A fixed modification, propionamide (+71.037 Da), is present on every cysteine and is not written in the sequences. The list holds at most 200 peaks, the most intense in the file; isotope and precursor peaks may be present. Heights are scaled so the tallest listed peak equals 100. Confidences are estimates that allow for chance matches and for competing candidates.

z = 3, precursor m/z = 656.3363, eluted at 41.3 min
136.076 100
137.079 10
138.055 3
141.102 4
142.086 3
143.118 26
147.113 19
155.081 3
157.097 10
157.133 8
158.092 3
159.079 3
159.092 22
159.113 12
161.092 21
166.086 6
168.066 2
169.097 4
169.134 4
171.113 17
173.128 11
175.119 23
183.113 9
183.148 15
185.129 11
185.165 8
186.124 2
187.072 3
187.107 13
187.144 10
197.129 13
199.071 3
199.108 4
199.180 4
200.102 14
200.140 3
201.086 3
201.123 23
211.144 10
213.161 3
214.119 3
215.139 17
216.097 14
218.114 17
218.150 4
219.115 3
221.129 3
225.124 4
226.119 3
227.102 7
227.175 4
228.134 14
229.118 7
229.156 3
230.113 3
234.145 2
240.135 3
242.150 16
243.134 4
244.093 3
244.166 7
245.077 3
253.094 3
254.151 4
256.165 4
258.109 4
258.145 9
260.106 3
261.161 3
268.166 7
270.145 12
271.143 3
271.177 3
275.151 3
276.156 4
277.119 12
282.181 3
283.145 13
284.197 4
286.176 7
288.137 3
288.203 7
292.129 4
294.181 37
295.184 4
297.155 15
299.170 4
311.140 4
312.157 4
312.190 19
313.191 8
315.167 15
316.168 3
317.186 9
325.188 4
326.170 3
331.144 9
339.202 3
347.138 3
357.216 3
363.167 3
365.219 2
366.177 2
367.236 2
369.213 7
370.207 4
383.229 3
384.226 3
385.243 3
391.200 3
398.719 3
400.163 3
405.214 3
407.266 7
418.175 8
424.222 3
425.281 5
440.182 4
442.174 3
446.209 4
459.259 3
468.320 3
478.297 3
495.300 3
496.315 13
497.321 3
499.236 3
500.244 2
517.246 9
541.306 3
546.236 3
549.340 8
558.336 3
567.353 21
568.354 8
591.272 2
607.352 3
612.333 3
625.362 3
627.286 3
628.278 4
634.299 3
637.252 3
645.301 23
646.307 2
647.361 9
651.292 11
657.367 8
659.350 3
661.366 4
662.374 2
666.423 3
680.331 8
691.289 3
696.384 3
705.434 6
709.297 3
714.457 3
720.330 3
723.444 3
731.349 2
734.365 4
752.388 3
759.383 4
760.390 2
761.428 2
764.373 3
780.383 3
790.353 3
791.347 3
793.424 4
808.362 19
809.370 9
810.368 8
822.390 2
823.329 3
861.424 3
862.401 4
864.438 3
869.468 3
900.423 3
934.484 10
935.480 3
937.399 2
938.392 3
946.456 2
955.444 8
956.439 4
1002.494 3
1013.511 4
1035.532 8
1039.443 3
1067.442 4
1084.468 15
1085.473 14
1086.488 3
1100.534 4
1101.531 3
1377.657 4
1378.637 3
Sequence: VSQMAQYFEPLTLAAVGAA
Certainty: firm, 99%
Modifications: none
Formula: C89H139N21O27S
Error: +0.0 ppm
Intensity explained: 43%
Backbone bonds with an ion: 12 of 18
Taxon: Homo sapiens
Specificity: one end was not made by the enzyme
Peak annotations: 136.08 (imm. Y), 294.18 (PLT-H2O internal), 645.30 (b6), 567.35 (PLTLAA internal), 161.09 (y2), 312.19 (PLT internal), 808.36 (b7), 218.11 (y3), 242.15 (AAV internal), 297.16 (b3-H2O), 1084.47 (b9), 315.17 (b3), 1085.47 (b9 M+1), 228.13 (AVG internal), 200.10 (y3-H2O), 187.11 (b2), 496.32 (PLTLA internal), 159.11 (a2), 137.08 (imm. Y M+1), 331.14 (QMA internal), 517.25 (b5), 809.37 (b7 M+1), 317.19 (y4), 568.35 (PLTLAA internal M+1), 955.44 (b8), 810.37 (b7 M+2), 418.18 (SQMA internal), 313.19 (PLT internal M+1), 268.17 (TLA-H2O internal), 286.18 (TLA internal), 446.21 (b4), 256.17 (LAA internal), 169.10 (b2-H2O), 1377.66 (b12-H2O), 295.18 (PLT-H2O internal M+1), 299.17 (y4-H2O), 440.18 (YFE internal), 628.28 (b6-NH3), 1067.44 (b9-NH3), 347.14 (SQM internal), 316.17 (b3 M+1), 459.26 (y6), 791.35 (b7-NH3), 627.29 (b6-H2O), 357.22 (TLAA internal), 790.35 (b7-H2O), 497.32 (PLTLA internal M+1), 499.24 (b5-H2O), 938.39 (b8-NH3), 363.17 (AQY internal), 1378.64 (b12-NH3), 219.12 (y3 M+1), 646.31 (b6 M+1)

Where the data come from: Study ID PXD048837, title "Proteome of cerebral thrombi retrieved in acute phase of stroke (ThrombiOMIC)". In terms of species, the sample is from Homo sapiens. Experimental condition: material: cerebral thrombus; clinical group: acute ischemic stroke with large vessel occlusion; treatment: mechanical thrombectomy; extract: gel portion 130-40 kDa, in-gel tryptic digest. Digestion was done with trypsin. Recorded with HCD fragmentation (instrument: Q Exactive).